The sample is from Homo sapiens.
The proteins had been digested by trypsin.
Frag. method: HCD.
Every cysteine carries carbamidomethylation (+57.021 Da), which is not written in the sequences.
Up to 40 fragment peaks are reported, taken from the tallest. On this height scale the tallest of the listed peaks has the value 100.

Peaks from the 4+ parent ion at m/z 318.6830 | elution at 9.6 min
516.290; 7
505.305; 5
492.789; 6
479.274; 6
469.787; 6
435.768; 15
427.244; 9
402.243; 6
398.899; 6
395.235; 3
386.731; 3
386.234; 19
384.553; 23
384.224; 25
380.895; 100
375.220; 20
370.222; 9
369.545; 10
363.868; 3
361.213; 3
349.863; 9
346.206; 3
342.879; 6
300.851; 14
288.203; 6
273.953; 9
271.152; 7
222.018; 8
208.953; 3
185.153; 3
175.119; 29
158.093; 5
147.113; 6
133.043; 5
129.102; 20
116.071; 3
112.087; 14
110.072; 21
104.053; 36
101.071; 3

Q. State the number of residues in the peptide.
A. Its length is 10 residues.

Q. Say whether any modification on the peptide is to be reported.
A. No.

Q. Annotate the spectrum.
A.
- y1 +R, 175.12
- y2 +L, 288.20
- y3 +N, 402.24
- y4 +N, 516.29
- y6++ +VR, 386.23
- y7++ +V, 435.77
- y8+++ +R, 342.88
- y9+++ +N, 380.90
- y1-NH3, 158.09
- y8-NH3++, 505.31
- internal NR, 271.15
- internal NRV, 370.22
- imm(M), 104.05
- imm(R-NH3), 112.09

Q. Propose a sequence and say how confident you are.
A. MNRVVRNNLR, secure